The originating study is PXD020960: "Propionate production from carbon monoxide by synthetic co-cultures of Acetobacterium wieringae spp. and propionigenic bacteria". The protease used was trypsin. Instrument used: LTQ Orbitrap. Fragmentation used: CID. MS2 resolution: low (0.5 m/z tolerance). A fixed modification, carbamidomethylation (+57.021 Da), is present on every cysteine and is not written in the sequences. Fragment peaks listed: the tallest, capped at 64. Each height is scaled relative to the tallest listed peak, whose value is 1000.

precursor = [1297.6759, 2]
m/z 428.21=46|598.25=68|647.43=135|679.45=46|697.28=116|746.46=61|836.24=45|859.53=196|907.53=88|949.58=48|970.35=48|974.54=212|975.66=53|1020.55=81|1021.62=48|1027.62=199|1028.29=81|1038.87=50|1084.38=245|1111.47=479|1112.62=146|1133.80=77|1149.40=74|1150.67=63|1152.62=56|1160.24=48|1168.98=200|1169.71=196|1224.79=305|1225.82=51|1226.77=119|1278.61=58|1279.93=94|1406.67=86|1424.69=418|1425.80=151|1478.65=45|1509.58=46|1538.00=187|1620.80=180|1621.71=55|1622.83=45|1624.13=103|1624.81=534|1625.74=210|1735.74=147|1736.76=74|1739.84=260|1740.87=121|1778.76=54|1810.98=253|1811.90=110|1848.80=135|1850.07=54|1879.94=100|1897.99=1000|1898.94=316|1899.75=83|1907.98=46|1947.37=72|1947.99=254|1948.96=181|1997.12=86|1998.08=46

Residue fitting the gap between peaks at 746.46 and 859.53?
Gap: 113.07 | Match: leucine or isoleucine (L/I) | Residue mass: 113.08

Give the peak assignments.
647.43  y(5)
746.46  y(6)
859.53  y(7)
974.54  y(8)
1111.47  y(9)
1224.79  y(10)
1424.69  y(12)
1538.00  y(13)
1624.81  y(14)
1739.84  y(15)
1810.98  y(16)
1897.99  y(17)
949.58  y(17)++
1997.12  y(18)
1027.62  y(19)++
1084.38  y(20)++
1133.80  y(21)++
1168.98  y(22)++
1226.77  y(23)++
428.21  b(5)
598.25  b(7)
697.28  b(8)
970.35  b(11)
1620.80  b(17)
1735.74  b(18)
1848.80  b(19)
1947.99  b(20)
1278.61  y(11)-NH3
1406.67  y(12)-H2O
1879.94  y(17)-H2O
679.45  b(8)-H2O
1152.62  b(13)-H2O
975.66  y(8) isotope
1112.62  y(9) isotope
1225.82  y(10) isotope
1425.80  y(12) isotope
1621.71  b(17) isotope
1625.74  y(14) isotope
1736.76  b(18) isotope
1740.87  y(15) isotope
1811.90  y(16) isotope
1898.94  y(17) isotope
1948.96  b(20) isotope
1998.08  y(18) isotope

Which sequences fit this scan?
1. AADAVLGVSADSIEALHDLVEEIEK (90%)

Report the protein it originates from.
Acetyl-CoA decarbonylase/synthase complex subunit gamma (LNN31_14570, A0ABY6HCC1, Acetobacterium wieringae), residues 196 to 220; number of other genes with the same peptide: 2.

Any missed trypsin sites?
No missed sites.

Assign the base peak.
The annotation at m/z 1897.99 is y(17), which stands for the last 17 residues (SADSIEALHDLVEEIEK), charge 1+.

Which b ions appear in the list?
b5, b7, b8, b11, b17, b18, b19 and b20.